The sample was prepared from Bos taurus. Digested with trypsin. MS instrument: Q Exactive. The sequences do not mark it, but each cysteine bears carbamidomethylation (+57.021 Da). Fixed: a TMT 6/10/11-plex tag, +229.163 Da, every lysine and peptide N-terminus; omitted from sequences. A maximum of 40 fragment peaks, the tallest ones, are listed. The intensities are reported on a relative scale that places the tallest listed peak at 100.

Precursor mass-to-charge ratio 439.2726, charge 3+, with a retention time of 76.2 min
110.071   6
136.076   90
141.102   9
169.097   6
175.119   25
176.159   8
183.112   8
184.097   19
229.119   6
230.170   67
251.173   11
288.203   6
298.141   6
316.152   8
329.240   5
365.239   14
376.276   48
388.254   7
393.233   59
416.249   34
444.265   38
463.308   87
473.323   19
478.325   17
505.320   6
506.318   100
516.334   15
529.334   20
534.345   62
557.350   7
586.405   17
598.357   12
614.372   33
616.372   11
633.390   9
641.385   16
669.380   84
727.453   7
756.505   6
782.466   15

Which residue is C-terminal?
K, lysine.

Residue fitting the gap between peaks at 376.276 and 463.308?
A gap of 87.032 fits serine (S), residue mass 87.032.

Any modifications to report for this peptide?
No, nothing to report.

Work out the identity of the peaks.
376.276 y1, 463.308 y2, 534.345 y3, 393.233 b1, 506.318 b2, 669.380 b3, 782.466 b4, 516.334 y3-H2O, 365.239 a1, 478.325 a2, 641.385 a3, 136.076 immonium Y, 230.170 tag ion

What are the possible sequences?
1. YLYLASK | confident